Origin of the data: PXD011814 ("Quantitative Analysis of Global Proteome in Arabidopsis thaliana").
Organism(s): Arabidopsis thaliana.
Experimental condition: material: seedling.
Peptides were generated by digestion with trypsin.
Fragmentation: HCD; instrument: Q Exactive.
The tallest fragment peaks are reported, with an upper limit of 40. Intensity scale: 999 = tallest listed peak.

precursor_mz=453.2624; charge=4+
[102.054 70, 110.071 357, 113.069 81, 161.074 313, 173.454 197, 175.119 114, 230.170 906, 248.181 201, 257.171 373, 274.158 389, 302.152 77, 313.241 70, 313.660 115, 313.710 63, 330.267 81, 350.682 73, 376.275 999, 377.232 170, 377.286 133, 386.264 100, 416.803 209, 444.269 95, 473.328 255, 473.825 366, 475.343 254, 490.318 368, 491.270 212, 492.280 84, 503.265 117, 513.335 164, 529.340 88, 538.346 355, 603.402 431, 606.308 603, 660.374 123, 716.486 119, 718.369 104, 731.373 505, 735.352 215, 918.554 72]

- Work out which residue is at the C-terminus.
  Lysine, written K.

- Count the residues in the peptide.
  Its length is 9 residues.

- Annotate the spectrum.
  {"y1": 376.275, "y2": 475.343, "y3^2": 416.803, "y4^2": 473.825, "y5^2": 538.346, "y7^2": 660.374, "b3": 606.308, "b4": 735.352, "y5-18^2": 529.340, "immonium E": 102.054, "tag ion": 230.170}

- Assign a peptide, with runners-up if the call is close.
    (tmt)-FNDEENK(tmt)VK(tmt) | almost certain